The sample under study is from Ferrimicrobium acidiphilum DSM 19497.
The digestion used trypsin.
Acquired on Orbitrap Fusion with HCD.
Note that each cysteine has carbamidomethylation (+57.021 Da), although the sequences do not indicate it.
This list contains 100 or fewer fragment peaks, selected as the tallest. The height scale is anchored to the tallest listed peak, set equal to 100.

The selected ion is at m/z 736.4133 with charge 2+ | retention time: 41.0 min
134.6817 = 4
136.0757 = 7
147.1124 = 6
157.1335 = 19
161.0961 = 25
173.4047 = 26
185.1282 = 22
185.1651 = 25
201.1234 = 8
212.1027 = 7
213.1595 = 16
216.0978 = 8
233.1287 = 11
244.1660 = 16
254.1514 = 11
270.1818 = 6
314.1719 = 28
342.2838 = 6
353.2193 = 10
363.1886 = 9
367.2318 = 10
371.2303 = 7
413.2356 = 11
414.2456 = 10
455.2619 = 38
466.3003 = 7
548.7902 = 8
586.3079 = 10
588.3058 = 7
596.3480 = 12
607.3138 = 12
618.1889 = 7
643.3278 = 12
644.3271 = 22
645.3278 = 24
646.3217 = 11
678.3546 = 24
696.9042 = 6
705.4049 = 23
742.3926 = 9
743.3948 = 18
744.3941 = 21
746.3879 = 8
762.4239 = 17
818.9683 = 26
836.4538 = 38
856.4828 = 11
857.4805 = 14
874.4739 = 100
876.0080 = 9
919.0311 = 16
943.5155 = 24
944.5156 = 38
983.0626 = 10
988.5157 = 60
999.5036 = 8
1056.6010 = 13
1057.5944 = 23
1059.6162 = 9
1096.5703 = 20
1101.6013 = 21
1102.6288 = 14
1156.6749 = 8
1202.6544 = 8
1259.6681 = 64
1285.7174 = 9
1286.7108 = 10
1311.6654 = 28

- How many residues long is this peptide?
  14 amino acid residues.

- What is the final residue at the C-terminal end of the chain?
  Lysine (K)

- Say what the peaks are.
  147.1124 y1
363.1886 y3
607.3138 y5
678.3546 y6
874.4739 y8
988.5157 y9
1101.6013 y10
1202.6544 y11
1259.6681 y12
213.1595 b2
270.1818 b3
371.2303 b4
353.2193 b4-H2O
466.3003 b5-H2O
185.1651 a2

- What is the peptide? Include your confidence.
  VLGTLNPVAMLSEK [near certain, 99%]

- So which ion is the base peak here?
  Ion y8 is the peak at m/z 874.4739: the last 8 residues (PVAMLSEK), charge 1+.

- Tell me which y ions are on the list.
  y1, y3, y5, y6, y8, y9, y10, y11 and y12.